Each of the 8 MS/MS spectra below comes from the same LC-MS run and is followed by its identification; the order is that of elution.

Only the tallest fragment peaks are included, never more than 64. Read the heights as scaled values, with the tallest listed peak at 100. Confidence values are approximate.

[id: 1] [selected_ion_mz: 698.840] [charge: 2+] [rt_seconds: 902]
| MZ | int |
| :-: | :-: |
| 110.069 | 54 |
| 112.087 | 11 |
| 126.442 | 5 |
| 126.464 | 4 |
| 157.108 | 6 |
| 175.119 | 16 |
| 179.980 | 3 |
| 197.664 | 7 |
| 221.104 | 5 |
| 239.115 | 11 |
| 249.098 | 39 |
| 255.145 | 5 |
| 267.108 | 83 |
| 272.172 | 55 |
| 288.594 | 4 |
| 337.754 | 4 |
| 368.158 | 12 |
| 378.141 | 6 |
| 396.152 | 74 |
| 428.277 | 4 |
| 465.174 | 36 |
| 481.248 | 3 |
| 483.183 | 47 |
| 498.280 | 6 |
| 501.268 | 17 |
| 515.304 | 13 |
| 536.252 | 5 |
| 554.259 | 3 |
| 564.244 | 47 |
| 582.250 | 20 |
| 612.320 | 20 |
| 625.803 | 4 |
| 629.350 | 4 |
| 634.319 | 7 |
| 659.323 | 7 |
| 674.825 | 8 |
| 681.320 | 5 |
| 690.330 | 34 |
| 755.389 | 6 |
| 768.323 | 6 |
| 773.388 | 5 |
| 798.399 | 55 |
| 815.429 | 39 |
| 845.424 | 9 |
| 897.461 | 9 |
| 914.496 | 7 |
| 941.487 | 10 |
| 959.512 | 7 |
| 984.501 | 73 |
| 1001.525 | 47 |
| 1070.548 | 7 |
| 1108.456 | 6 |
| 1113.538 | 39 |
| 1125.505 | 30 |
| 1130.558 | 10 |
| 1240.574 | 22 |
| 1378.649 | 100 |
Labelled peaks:
| m/z | ion |
|---|---|
| 175.119 | y1 |
| 272.172 | y2 |
| 428.277 | y3 |
| 515.304 | y4 |
| 629.350 | y5 |
| 815.429 | y6 |
| 914.496 | y7 |
| 1001.525 | y8 |
| 501.268 | y8++ |
| 1130.558 | y9 |
| 634.319 | y10++ |
| 267.108 | b2 |
| 396.152 | b3 |
| 483.183 | b4 |
| 582.250 | b5 |
| 768.323 | b6 |
| 1125.505 | b9 |
| 157.108 | y1-H2O |
| 255.145 | y2-NH3 |
| 498.280 | y4-NH3 |
| 612.320 | y5-NH3 |
| 798.399 | y6-NH3 |
| 897.461 | y7-NH3 |
| 984.501 | y8-NH3 |
| 1113.538 | y9-NH3 |
| 625.803 | y10-NH3++ |
| 249.098 | b2-H2O |
| 378.141 | b3-H2O |
| 465.174 | b4-H2O |
| 564.244 | b5-H2O |
| 554.259 | b9-H2O++ |
| 239.115 | a2 |
| 368.158 | a3 |
| 690.330 | p-NH3++ |
| 110.069 | imm(H) |
| 112.087 | imm(R-NH3) |
Peptide: (ac)-SHESVWNSRPR
Chance of being right: 0.99
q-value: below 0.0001

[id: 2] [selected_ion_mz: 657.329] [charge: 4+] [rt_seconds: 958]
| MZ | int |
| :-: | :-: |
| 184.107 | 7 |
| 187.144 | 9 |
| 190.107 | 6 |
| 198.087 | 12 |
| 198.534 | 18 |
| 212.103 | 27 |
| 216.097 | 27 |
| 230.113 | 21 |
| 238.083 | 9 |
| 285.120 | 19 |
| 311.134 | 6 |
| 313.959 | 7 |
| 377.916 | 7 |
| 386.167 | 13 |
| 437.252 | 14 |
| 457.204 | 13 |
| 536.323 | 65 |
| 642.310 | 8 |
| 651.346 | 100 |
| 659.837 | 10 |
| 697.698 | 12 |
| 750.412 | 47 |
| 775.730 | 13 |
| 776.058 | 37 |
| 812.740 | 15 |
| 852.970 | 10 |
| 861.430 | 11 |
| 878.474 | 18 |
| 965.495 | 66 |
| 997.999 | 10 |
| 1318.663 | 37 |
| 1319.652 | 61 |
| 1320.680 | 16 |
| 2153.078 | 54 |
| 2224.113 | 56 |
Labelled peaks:
| m/z | ion |
|---|---|
| 437.252 | y3 |
| 536.323 | y4 |
| 651.346 | y5 |
| 750.412 | y6 |
| 878.474 | y7 |
| 965.495 | y8 |
| 1318.663 | y11 |
| 659.837 | y11++ |
| 861.430 | y7-NH3 |
| 285.120 | b3-H2O |
| 386.167 | b4-H2O |
| 457.204 | b5-H2O |
| 198.087 | internal-SQ-H2O |
| 212.103 | internal-QT-H2O |
| 216.097 | internal-SQ |
| 230.113 | internal-QT |
Peptide: SSQTAGTGSM(ox)AGKKPQQSQVDVYVR
Chance of being right: 0.90
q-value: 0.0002

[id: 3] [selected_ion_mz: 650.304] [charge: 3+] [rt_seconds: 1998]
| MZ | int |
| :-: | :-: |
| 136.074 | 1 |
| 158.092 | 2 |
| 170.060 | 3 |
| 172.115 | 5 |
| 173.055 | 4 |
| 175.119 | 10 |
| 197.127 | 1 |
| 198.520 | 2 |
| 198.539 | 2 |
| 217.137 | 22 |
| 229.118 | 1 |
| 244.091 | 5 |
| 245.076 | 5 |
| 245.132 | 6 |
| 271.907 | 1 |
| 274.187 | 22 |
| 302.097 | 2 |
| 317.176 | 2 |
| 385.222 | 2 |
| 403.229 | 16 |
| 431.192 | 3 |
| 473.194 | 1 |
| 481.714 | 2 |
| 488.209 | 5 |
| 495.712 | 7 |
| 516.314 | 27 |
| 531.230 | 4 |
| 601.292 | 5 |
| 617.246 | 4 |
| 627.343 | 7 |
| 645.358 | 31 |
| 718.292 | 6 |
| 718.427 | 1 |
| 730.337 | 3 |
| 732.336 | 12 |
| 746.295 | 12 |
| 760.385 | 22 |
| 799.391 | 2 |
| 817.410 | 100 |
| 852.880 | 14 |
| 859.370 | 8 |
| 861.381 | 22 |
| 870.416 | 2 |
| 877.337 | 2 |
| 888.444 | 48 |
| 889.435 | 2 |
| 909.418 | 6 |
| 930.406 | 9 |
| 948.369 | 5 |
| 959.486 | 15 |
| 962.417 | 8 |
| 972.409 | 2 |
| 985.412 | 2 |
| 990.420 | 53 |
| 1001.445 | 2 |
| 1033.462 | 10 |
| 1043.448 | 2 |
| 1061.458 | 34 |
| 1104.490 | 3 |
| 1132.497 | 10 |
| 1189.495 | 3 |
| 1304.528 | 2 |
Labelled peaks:
| m/z | ion |
|---|---|
| 175.119 | y1 |
| 274.187 | y2 |
| 403.229 | y3 |
| 516.314 | y4 |
| 645.358 | y5 |
| 760.385 | y6 |
| 817.410 | y7 |
| 888.444 | y8 |
| 959.486 | y9 |
| 852.880 | y15++ |
| 909.418 | y16++ |
| 245.132 | b2 |
| 732.336 | b6 |
| 861.381 | b7 |
| 431.192 | b7++ |
| 990.420 | b8 |
| 495.712 | b8++ |
| 1061.458 | b9 |
| 531.230 | b9++ |
| 1132.497 | b10 |
| 1189.495 | b11 |
| 1304.528 | b12 |
| 158.092 | y1-NH3 |
| 385.222 | y3-H2O |
| 627.343 | y5-H2O |
| 799.391 | y7-H2O |
| 870.416 | y8-H2O |
| 972.409 | b8-H2O |
| 1043.448 | b9-H2O |
| 217.137 | a2 |
| 1033.462 | a9 |
| 173.055 | internal-GD |
| 229.118 | internal-EV |
| 244.091 | internal-AGD |
| 245.076 | internal-ED |
| 302.097 | internal-GDE |
| 488.209 | internal-SRED |
Peptide: MLSREDEEAAGDEIEVR
Chance of being right: 0.99
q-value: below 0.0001

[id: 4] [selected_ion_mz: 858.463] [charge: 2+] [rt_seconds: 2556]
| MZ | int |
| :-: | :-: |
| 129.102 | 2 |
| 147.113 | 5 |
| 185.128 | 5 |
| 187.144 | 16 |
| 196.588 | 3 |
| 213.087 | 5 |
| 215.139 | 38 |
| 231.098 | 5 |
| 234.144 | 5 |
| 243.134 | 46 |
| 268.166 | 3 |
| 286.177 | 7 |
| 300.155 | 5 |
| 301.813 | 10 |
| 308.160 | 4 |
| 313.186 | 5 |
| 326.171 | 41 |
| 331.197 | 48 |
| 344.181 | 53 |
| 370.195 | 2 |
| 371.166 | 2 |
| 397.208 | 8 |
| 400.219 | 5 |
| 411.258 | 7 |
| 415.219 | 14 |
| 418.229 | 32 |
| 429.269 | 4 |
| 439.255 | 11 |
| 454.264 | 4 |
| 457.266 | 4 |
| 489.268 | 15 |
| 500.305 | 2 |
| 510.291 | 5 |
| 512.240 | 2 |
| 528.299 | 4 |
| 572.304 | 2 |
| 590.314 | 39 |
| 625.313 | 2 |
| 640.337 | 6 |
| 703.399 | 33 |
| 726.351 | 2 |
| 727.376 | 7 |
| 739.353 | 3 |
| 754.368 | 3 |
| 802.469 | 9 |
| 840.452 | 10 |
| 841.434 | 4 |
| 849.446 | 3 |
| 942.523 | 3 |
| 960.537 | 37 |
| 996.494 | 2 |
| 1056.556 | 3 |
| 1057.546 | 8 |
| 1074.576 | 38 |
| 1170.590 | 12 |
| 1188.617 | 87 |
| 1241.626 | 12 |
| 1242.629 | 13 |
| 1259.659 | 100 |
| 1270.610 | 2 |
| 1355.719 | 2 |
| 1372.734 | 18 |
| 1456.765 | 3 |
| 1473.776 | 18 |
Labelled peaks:
| m/z | ion |
|---|---|
| 147.113 | y1 |
| 234.144 | y2 |
| 331.197 | y3 |
| 418.229 | y4 |
| 489.268 | y5 |
| 590.314 | y6 |
| 703.399 | y7 |
| 802.469 | y8 |
| 960.537 | y10 |
| 1074.576 | y11 |
| 1188.617 | y12 |
| 1259.659 | y13 |
| 1372.734 | y14 |
| 1473.776 | y15 |
| 243.134 | b2 |
| 344.181 | b3 |
| 457.266 | b4 |
| 528.299 | b5 |
| 129.102 | y1-H2O |
| 313.186 | y3-H2O |
| 400.219 | y4-H2O |
| 572.304 | y6-H2O |
| 942.523 | y10-H2O |
| 1056.556 | y11-H2O |
| 1057.546 | y11-NH3 |
| 1242.629 | y13-NH3 |
| 1355.719 | y14-NH3 |
| 1456.765 | y15-NH3 |
| 326.171 | b3-H2O |
| 439.255 | b4-H2O |
| 510.291 | b5-H2O |
| 625.313 | b6-NH3 |
| 996.494 | b10-NH3 |
| 215.139 | a2 |
| 429.269 | a4 |
| 500.305 | a5 |
| 185.128 | internal-LA |
| 213.087 | internal-ET-H2O |
| 231.098 | internal-ET |
| 268.166 | internal-TLA-H2O |
| 286.177 | internal-TLA |
| 415.219 | internal-ETLA |
Peptide: IETLANNTGVITASPSK
Chance of being right: 0.99
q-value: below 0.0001

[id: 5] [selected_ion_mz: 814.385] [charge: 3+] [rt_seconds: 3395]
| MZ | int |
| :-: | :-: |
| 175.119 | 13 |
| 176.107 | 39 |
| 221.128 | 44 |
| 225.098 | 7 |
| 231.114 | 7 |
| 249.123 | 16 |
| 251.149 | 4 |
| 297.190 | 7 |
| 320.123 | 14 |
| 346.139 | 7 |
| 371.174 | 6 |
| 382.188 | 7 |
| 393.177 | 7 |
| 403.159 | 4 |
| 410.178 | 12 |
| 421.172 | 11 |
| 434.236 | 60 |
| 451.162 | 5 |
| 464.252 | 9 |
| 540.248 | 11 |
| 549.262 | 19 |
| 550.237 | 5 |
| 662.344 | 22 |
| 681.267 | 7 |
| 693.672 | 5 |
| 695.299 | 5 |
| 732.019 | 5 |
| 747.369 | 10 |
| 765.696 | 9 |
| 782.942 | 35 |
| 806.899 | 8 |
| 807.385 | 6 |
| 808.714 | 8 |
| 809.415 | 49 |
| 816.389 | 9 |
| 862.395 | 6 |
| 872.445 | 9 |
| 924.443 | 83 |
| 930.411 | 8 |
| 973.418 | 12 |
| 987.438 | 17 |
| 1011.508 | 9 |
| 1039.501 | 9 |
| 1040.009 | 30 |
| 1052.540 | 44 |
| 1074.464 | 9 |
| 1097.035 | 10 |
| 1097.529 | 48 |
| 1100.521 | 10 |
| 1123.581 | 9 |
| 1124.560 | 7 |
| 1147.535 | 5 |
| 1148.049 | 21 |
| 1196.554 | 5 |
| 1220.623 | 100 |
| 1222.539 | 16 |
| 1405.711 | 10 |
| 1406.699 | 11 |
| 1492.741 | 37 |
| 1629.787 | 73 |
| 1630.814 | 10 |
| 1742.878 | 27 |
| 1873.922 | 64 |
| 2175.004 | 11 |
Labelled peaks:
| m/z | ion |
|---|---|
| 175.119 | y1 |
| 434.236 | y4 |
| 549.262 | y5 |
| 662.344 | y6 |
| 809.415 | y7 |
| 924.443 | y8 |
| 1052.540 | y9 |
| 1123.581 | y10 |
| 1220.623 | y11 |
| 1405.711 | y13 |
| 1492.741 | y14 |
| 1629.787 | y15 |
| 1742.878 | y16 |
| 1873.922 | y17 |
| 1039.501 | y19++ |
| 1097.035 | y20++ |
| 1147.535 | y21++ |
| 249.123 | b2 |
| 421.172 | b4 |
| 806.899 | y15-NH3++ |
| 2175.004 | y20-H2O |
| 231.114 | b2-H2O |
| 346.139 | b3-H2O |
| 403.159 | b4-H2O |
| 550.237 | b5-H2O |
| 681.267 | b6-H2O |
| 221.128 | a2 |
| 393.177 | a4 |
| 808.714 | p-NH3+++ |
| 225.098 | internal-HS |
| 251.149 | internal-IH |
| 297.190 | internal-PAK |
| 320.123 | internal-DGF |
| 382.188 | internal-MIH |
| 410.178 | internal-HSGQ |
| 451.162 | internal-DGFM |
Peptide: FTDGFMIHSGQPAKDFIDSATR
Chance of being right: 0.90
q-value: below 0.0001
Looks chimeric with: GTAWLLGPDADGEGAAK [z=2] - y10 930.411, y11 987.438, b11 1097.529, y12 1100.521

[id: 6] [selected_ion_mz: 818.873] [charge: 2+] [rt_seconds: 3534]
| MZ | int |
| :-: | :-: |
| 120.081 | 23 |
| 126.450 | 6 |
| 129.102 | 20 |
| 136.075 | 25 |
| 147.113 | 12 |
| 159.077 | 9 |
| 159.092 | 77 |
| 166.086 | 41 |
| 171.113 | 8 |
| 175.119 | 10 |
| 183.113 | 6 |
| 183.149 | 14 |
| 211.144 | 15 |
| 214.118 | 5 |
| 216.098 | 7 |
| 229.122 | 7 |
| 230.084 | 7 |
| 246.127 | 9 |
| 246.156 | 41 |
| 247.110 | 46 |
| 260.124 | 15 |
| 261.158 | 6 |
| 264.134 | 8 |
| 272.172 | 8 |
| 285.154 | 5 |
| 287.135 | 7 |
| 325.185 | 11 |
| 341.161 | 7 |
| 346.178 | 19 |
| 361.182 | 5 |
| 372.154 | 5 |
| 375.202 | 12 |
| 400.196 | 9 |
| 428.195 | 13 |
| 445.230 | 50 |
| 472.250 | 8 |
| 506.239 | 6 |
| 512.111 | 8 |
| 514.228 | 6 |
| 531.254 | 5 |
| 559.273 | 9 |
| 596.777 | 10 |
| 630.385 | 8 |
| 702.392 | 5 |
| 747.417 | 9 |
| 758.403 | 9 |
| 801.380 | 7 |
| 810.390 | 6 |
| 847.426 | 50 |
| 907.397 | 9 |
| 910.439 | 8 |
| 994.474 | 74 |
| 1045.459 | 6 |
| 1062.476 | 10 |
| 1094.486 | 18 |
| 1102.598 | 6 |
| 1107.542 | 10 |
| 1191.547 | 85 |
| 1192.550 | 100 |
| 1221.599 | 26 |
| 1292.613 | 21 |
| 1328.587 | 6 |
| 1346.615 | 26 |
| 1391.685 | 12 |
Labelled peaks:
| m/z | ion |
|---|---|
| 175.119 | y1 |
| 246.156 | y2 |
| 361.182 | y3 |
| 847.426 | y7 |
| 1094.486 | y9 |
| 1191.547 | y10 |
| 159.077 | b2 |
| 260.124 | b3 |
| 428.195 | b4-H2O |
| 120.081 | imm(F) |
| 159.092 | imm(W) |
| 1192.550 | y10 iso1 |
Peptide: TGTWPSC(cam)PEFIDAR
Chance of being right: 0.99
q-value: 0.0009
Looks chimeric with: VM(ox)VANLPYDLTEEK [z=2] - y1 147.113, b2 247.110, b3 346.178, b5 531.254, y8 994.474, y10 1221.599

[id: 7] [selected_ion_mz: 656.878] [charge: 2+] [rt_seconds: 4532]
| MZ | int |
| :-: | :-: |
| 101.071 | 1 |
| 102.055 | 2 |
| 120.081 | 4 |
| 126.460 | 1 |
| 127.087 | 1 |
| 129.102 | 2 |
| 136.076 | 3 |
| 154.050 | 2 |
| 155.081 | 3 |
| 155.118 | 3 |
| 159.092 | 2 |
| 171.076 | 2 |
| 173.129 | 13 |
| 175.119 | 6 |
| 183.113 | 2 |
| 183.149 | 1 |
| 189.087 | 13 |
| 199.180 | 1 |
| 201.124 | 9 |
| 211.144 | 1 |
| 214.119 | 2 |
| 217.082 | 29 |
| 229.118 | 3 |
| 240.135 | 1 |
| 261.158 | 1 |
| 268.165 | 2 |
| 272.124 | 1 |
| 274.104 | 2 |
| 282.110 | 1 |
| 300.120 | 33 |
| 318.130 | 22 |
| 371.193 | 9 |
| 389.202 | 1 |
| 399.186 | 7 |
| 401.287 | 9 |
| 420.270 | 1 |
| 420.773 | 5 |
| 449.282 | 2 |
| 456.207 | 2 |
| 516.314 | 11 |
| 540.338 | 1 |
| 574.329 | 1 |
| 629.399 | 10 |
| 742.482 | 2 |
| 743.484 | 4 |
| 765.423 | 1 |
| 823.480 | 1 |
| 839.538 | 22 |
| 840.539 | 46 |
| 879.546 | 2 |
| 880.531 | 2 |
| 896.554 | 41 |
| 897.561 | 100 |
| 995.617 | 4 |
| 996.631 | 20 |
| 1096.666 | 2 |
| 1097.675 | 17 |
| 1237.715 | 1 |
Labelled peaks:
| m/z | ion |
|---|---|
| 175.119 | y1 |
| 401.287 | y3 |
| 516.314 | y4 |
| 629.399 | y5 |
| 742.482 | y6 |
| 839.538 | y7 |
| 420.270 | y7++ |
| 896.554 | y8 |
| 995.617 | y9 |
| 1096.666 | y10 |
| 217.082 | b2 |
| 318.130 | b3 |
| 300.120 | b3-H2O |
| 399.186 | b4-H2O |
| 456.207 | b5-H2O |
| 189.087 | a2 |
| 127.087 | internal-GP-CO |
| 155.081 | internal-GP |
| 173.129 | internal-TV-CO |
| 183.113 | internal-TV-H2O |
| 183.149 | internal-PL-CO |
| 201.124 | internal-TV |
| 211.144 | internal-PL |
| 229.118 | internal-ID |
| 268.165 | internal-GPL |
| 102.055 | imm(E) |
Peptide: SETVGPLIDILR
Chance of being right: 0.99
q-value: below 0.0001

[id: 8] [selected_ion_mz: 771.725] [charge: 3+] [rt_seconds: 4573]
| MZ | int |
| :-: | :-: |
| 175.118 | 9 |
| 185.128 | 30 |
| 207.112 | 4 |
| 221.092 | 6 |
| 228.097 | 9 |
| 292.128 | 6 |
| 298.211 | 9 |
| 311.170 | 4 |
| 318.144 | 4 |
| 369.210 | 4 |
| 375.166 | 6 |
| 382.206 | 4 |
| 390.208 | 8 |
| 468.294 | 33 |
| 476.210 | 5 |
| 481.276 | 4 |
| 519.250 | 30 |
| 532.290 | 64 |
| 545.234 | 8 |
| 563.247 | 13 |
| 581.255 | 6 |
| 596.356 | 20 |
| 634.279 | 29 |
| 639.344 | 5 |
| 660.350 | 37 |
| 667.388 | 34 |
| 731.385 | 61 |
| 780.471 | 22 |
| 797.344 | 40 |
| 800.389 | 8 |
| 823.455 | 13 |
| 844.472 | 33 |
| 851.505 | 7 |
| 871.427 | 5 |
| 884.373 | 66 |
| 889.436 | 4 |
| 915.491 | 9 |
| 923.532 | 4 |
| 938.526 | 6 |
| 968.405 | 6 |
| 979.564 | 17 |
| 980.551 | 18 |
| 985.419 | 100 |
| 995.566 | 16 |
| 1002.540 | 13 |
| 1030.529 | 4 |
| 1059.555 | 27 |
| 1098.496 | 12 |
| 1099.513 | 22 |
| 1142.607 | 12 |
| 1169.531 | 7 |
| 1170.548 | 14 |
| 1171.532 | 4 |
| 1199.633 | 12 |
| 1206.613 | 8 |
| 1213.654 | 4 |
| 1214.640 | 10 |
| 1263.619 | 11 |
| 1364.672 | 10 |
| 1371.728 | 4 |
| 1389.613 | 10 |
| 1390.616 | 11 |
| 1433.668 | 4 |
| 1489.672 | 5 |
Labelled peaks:
| m/z | ion |
|---|---|
| 175.118 | y1 |
| 532.290 | y4 |
| 660.350 | y5 |
| 731.385 | y6 |
| 844.472 | y7 |
| 915.491 | y8 |
| 1002.540 | y9 |
| 1059.555 | y10 |
| 1206.613 | y11 |
| 581.255 | b6 |
| 468.294 | y4-CH4SO |
| 667.388 | y6-CH4SO |
| 780.471 | y7-CH4SO |
| 851.505 | y8-CH4SO |
| 995.566 | y10-CH4SO |
| 1371.728 | y14-CH4SO |
| 228.097 | b3-H2O |
| 375.166 | b4-H2O |
| 476.210 | b5-H2O |
| 563.247 | b6-H2O |
| 292.128 | internal-FGS |
| 369.210 | internal-PSLA |
Peptide: GTSFTSPSLATGFGSALAQPIM(ox)R
Chance of being right: 0.90
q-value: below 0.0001
Looks chimeric with: AILSGPAGGVVGYAITSYDENTR [z=3] - b2 185.128, b3 298.211, y3 390.208, y4 519.250, y5 634.279, y6 797.344, y7 884.373, y8 985.419, b14 1213.654

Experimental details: organism=Sordaria macrospora. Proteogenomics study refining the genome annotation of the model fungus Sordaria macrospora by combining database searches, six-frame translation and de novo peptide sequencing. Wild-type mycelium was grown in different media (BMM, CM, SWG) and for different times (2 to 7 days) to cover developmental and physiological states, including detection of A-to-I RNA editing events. Recorded for this sample: strain: R19027 (wild type); genotype: wild type; genome: PRJNA391581; material: mycelium; time: 7 days; medium: BMM liquid medium; method: trypsin digestion, pH 8. Protease used: trypsin.